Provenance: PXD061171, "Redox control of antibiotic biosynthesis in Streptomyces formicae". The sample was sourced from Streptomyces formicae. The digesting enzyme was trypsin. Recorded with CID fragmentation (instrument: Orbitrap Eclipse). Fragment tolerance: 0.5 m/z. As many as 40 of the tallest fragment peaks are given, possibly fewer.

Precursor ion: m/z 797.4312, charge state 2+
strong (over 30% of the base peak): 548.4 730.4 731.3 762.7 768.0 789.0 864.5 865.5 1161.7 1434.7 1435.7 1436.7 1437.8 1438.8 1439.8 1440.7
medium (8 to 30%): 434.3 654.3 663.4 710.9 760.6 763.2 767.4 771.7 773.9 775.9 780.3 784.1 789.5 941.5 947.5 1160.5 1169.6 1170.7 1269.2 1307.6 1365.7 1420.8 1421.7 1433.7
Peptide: [TMTpro]-ETLTDYAAHLR 90%
Mass error: -0.3 ppm
Bonds covered: 3 of 10
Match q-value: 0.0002
Source protein: Phosphomannomutase (KY5_3193c, A0A291Q924)
Organism: Streptomyces formicae
Neutral mass: 1592.848 Da
Residues the ladder does not order: T2-D5, Y6-A8, H9-R11
Ion assignments: 730.4 -> y6, 1160.5 -> y10, 434.3 -> b1 +[TMTpro]-E, 864.5 -> b5, 1169.6 -> b8 +YAA, 731.3 -> b4-H2O